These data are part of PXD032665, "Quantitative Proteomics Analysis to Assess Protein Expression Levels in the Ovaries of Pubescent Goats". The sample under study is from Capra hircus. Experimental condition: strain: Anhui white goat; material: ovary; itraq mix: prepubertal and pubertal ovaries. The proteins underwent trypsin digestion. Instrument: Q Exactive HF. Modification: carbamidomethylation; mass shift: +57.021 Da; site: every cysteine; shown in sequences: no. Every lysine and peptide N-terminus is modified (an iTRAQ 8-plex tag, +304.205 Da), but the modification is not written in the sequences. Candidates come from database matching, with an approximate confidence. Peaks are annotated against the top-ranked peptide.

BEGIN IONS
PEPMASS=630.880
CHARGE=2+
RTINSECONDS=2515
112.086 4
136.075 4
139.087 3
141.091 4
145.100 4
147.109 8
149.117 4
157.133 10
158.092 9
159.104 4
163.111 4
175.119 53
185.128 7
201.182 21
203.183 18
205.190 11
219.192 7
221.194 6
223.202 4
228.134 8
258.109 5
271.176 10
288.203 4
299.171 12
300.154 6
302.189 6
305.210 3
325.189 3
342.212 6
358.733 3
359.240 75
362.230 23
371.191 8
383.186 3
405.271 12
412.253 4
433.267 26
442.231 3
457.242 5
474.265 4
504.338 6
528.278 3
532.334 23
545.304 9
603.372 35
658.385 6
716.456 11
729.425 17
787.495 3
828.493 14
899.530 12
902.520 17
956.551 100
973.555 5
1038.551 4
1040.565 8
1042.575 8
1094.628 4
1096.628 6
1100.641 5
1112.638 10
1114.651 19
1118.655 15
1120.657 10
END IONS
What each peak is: 175.119: y(1) +R, 288.203: y(2) +I, 359.240: y(3) +A, 474.265: y(4) +D, 545.304: y(5) +A, 658.385: y(6) +I, 729.425: y(7) +A, 828.493: y(8) +V, 899.530: y(9) +A, 362.230: b(1) +G, 433.267: b(2) +A, 532.334: b(3) +V, 603.372: b(4) +A, 716.456: b(5) +I, 787.495: b(6) +A, 902.520: b(7) +D, 973.555: b(8) +A, 158.092: y(1)-17, 271.176: y(2)-17, 342.212: y(3)-17, 457.242: y(4)-17, 528.278: y(5)-17, 405.271: a(2), 504.338: a(3), 157.133: int. AI-28, 185.128: int. AI, 258.109: int. ADA, 300.154: int. IAD, 371.191: int. AIAD, 112.086: immonium R-17, 305.210: tag ion
Putative peptide: GAVAIADAIR [99%]
PTMs: only the fixed ones
Molecular formula: C48[13C]7H97N16[15N]O16
Theoretical neutral mass: 1259.7504 Da
Cleavages seen: 9 of 9
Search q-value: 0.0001
Species: Capra hircus
Observed mass: 1259.745 Da
Residues the ladder does not order: none